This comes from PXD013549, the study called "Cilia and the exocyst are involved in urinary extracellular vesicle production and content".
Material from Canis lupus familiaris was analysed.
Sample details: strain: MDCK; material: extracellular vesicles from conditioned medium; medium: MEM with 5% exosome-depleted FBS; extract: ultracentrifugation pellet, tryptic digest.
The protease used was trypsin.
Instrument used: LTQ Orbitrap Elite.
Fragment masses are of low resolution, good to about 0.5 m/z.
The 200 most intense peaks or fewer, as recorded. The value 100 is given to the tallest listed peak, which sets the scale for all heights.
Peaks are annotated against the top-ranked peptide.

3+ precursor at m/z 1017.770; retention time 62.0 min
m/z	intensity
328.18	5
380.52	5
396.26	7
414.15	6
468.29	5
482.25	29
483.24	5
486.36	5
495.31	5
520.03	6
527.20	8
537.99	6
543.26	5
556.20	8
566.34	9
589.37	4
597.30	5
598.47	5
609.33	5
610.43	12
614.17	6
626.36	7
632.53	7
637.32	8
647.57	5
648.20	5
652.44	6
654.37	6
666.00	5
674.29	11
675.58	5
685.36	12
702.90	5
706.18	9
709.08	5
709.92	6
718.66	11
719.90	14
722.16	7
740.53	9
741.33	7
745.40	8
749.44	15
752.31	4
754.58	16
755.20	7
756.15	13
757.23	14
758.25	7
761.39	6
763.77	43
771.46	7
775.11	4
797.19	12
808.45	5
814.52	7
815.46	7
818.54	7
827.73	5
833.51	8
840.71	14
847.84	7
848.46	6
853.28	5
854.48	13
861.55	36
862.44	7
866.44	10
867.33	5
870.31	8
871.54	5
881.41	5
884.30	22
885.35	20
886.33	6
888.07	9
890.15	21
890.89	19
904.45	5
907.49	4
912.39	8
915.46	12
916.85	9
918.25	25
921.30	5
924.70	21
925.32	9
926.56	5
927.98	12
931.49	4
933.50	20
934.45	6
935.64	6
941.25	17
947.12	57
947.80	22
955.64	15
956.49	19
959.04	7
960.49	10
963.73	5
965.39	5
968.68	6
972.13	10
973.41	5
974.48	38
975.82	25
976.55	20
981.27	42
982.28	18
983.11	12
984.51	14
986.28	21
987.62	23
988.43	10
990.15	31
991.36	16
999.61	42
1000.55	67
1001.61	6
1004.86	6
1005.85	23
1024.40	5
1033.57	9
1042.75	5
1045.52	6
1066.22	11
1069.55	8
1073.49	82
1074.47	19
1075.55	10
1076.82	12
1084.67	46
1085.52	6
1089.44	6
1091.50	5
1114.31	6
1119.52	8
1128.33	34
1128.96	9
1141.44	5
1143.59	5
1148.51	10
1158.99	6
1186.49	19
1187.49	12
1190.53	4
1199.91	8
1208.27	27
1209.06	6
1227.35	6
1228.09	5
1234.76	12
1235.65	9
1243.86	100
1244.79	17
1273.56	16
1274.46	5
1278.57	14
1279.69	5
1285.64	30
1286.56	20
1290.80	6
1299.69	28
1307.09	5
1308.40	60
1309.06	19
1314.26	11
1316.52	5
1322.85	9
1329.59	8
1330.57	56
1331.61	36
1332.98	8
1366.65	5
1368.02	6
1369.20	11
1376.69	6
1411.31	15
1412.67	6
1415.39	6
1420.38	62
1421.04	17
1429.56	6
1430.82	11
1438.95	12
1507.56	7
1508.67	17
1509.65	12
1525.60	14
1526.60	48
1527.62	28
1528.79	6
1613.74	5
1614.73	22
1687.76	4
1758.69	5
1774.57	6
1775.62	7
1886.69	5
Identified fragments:
y(4): 482.25
y(4) 13C: 483.24
b(5): 566.34
y(5): 597.30
b(12)^2+: 719.90
y(6): 757.23
y(6) 13C: 758.25
y(14)^2+ or b(13)^2+: 763.77
b(7): 797.19
b(15)^2+: 861.55
b(8): 884.30
b(16)^2+: 890.15
y(24)^3+: 918.25
b(17)^2+: 933.50
y(25)^3+ or y(17)-H2O^2+: 947.12
b(9) or b(18)-H2O^2+: 981.27
y(8): 986.28
b(18)^2+: 990.15
b(19)^2+: 1033.57
y(9): 1073.49
y(9) 13C: 1074.47
y(19)^2+: 1084.67
y(20)^2+: 1128.33
b(10): 1141.44
y(10): 1186.49
y(10) 13C: 1187.49
y(21)^2+: 1208.27
b(22)^2+: 1228.09
y(22)^2+: 1243.86
y(11): 1273.56
y(11) 13C: 1274.46
b(11): 1278.57
b(11) 13C: 1279.69
b(23)^2+: 1285.64
y(23)^2+: 1308.40
y(12): 1330.57
y(12) 13C: 1331.61
y(24)^2+: 1376.69
y(25)^2+: 1420.38
y(13): 1429.56
b(13): 1525.60
y(14): 1526.60
y(14) 13C: 1527.62
y(15): 1613.74
ID: LVSHEAC[Carbamidomethyl]SPC[Carbamidomethyl]HC[Carbamidomethyl]SPVGSLSTQC[Carbamidomethyl]DSYGR - very high
Mods: carbamidomethylation on C7, carbamidomethylation on C10, carbamidomethylation on C12 and carbamidomethylation on C22
Elemental formula: C122H191N39O45S4
Theoretical neutral mass: 3050.2739 Da
Neutral mass: 3050.288 Da